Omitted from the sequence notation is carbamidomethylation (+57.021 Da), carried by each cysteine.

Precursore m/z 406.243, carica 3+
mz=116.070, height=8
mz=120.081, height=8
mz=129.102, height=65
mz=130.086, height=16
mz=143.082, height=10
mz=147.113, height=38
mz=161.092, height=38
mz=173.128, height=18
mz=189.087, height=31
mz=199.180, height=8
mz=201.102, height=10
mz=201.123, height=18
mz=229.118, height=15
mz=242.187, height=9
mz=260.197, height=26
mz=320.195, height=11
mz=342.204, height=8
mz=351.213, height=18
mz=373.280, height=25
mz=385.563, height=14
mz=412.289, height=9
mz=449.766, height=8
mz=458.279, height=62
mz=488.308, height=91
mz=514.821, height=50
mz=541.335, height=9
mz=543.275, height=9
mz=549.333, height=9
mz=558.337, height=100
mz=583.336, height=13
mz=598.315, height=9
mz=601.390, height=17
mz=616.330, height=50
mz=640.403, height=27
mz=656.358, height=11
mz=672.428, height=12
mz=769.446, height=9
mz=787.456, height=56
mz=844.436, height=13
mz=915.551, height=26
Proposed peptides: {"TSIKDALDLIK": 0.99}
Modifications: none
Chemical formula: C54H97N13O18
Calculated monoisotopic mass: 1215.7075 Da
Explained intensity: 83%
Precursor neutral mass: 1215.707 Da
Order not fixed by the main ion series: none
Peak identities: 129.102 is y1-18; 130.086 is y1-17; 147.113 is y1; 161.092 is a2; 173.128 is internal-SI-28; 189.087 is b2; 201.123 is internal-SI; 229.118 is internal-LD; 242.187 is y2-18; 260.197 is y2; 342.204 is internal-LDL; 373.280 is y3; 449.766 is y8-17^2+; 458.279 is y8^2+; 488.308 is y4; 514.821 is y9^2+; 549.333 is y10-18^2+; 558.337 is y10^2+; 598.315 is b6-18; 601.390 is y5; 616.330 is b6; 672.428 is y6; 769.446 is y7-18; 787.456 is y7; 844.436 is b8; 915.551 is y8

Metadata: Conditions of this sample: run type: standard. MS2 fragmentation method: HCD. The peptides are synthetic standards.